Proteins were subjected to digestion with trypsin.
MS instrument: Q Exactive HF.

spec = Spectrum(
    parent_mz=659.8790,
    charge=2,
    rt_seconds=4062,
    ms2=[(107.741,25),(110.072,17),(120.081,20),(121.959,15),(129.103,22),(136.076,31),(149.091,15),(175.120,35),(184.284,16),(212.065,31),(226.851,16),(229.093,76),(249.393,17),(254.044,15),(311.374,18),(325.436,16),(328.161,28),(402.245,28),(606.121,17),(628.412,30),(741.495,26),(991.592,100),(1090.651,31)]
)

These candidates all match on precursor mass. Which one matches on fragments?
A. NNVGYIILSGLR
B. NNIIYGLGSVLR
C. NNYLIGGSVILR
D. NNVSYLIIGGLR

(D)

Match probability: 99%
Assigned peaks: y_1 at 175.120 | y_4 at 402.245 | y_6 at 628.412 | y_7 at 741.495 | y_9 at 991.592 | y_10 at 1090.651 | b_2 at 229.093 | b_3 at 328.161 | b_2-NH3 at 212.065 | immonium Y at 136.076